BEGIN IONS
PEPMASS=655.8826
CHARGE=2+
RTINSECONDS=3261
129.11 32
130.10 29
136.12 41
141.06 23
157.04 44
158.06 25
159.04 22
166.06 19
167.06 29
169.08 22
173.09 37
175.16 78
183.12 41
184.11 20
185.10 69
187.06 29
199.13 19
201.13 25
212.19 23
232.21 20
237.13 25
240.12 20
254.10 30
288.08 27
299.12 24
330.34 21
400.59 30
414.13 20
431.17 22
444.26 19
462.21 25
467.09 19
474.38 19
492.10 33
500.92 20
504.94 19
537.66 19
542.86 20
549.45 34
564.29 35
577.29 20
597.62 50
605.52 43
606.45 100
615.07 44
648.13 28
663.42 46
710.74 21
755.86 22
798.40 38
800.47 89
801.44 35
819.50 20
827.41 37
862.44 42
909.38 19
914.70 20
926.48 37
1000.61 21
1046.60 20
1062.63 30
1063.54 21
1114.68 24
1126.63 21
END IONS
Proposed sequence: VPNSLHVYLLR [almost certain]
Mods: none; Chemical formula: C61H99N17O15; Calculated mass: 1309.7507 Da; Intensity explained: 29%; Bond coverage: 8 of 10; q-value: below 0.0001; Species: Mycolicibacterium smegmatis; Neutral mass: 1309.751 Da
Explained peaks:
imm Y	136.12
y1-H2O	157.04
a2	169.08
y1	175.16
y2	288.08
y8^2+	500.92
y4	564.29
y10^2+	606.45
y5	663.42
y6	800.47
y6 iso1	801.44
y8	1000.61
y9	1114.68

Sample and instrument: Sampled organism(s): Mycolicibacterium smegmatis. Sample conditions: material: whole cells; medium: Middlebrook 7H9; time: mid-exponential phase (OD600 0.8); genotype: nagA deletion mutant. Peptides were produced with trypsin as the protease. Acquired on Orbitrap Fusion. The fragment scans are low resolution (about ±0.5 m/z).